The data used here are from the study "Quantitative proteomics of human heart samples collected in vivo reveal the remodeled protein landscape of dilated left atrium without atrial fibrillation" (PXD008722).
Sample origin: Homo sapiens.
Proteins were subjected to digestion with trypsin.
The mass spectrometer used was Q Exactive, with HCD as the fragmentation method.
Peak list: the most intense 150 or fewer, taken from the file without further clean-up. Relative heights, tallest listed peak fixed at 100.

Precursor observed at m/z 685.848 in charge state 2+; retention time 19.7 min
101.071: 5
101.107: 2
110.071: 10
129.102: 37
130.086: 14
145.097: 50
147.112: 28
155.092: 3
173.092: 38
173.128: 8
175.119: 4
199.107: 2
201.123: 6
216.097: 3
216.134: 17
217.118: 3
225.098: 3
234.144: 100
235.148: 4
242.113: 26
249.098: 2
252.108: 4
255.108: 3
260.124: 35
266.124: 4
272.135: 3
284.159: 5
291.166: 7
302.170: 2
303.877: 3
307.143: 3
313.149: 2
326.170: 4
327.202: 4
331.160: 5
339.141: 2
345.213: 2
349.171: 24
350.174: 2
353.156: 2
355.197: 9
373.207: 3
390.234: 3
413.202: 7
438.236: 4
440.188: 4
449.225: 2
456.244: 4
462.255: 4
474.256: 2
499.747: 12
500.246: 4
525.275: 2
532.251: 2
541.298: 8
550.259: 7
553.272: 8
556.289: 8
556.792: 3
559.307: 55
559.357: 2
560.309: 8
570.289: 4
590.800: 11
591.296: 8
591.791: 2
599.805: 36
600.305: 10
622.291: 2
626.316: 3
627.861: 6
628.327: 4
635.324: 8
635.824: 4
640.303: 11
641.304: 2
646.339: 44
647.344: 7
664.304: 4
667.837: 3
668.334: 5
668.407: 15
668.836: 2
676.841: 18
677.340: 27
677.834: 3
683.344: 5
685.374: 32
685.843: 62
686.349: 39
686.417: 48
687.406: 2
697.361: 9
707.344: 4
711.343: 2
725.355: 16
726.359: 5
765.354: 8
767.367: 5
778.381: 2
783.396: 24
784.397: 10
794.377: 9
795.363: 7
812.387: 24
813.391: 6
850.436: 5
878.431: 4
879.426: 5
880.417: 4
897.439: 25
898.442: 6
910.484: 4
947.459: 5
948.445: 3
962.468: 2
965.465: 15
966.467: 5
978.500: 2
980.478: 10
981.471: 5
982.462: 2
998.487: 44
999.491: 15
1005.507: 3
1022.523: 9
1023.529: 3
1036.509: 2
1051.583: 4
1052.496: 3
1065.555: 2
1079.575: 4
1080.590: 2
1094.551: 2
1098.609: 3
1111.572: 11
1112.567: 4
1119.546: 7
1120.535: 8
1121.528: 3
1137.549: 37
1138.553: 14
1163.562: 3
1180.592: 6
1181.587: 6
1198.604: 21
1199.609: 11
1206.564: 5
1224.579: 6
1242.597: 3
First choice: TASLTNHSPLDSK
Match confidence: very high, 99%
Not ruled out: none
Modifications: none
Elemental formula: C57H95N17O22
Bonds covered: 12 of 12
Measured neutral mass: 1369.681 Da
Order not shown by the fragments: none
Assignments: immonium K = 101.107; immonium H = 110.071; y1-H2O = 129.102; y1-NH3 = 130.086; a2 = 145.097; y1 = 147.112; b2 = 173.092; int SL-CO = 173.128; int SL = 201.123; int TN = 216.097; y2-H2O = 216.134; y2-NH3 = 217.118; int HS = 225.098; y2 = 234.144; y2 13C = 235.148; b3-H2O = 242.113; int NH = 252.108; b3 = 260.124; int SLT-H2O = 284.159; int SLT = 302.170; int PLD = 326.170; y3-H2O = 331.160; int NHS = 339.141; a4 = 345.213; y3 = 349.171; y3 13C = 350.174; int TNH = 353.156; b4-H2O = 355.197; b4 = 373.207; int SPLD = 413.202; int TNHS = 440.188; y8^2 = 449.225; b5-H2O = 456.244; y4 = 462.255; b5 = 474.256; y9^2 = 499.747; y9^2 13C = 500.246; y5-H2O = 541.298; y10^2 = 556.289; y10^2 13C = 556.792; y5 = 559.307; y5 13C = 560.309; b6-H2O = 570.289; y11-H2O^2 = 590.800; y11-H2O^2 13C = 591.296; y11^2 = 599.805; y11^2 13C = 600.305; y12-H2O^2 = 626.316; y6-H2O = 628.327; y12^2 = 635.324; y12^2 13C = 635.824; y6 = 646.339; y6 13C = 647.344; parent-H2O^2 = 676.841; parent-NH3^2 = 677.340; parent^2 = 685.843; parent^2 13C = 686.349; a7 = 697.361; b7-H2O = 707.344; b7 = 725.355; b7 13C = 726.359; y7 = 783.396; a8 = 784.397; b8-H2O = 794.377; b8-NH3 = 795.363; b8 = 812.387; b8 13C = 813.391; y8-H2O = 879.426; y8-NH3 = 880.417; y8 = 897.439; y8 13C = 898.442; y9-H2O = 980.478; y9 = 998.487; y9 13C = 999.491; b10 = 1022.523; b10 13C = 1023.529; y10-NH3 = 1094.551; y10 = 1111.572; y10 13C = 1112.567; b11-H2O = 1119.546; b11 = 1137.549; b11 13C = 1138.553; y11-H2O = 1180.592; y11-H2O 13C = 1181.587; y11 = 1198.604; y11 13C = 1199.609; b12-H2O = 1206.564; b12 = 1224.579
Another precursor seems to contribute: DRPVSQPSLVGSK [z=2] - b2 = 272.135; y3 = 291.166; y4 = 390.234; b6 = 683.344; y7 = 687.406; b10 = 1079.575; y11 = 1098.609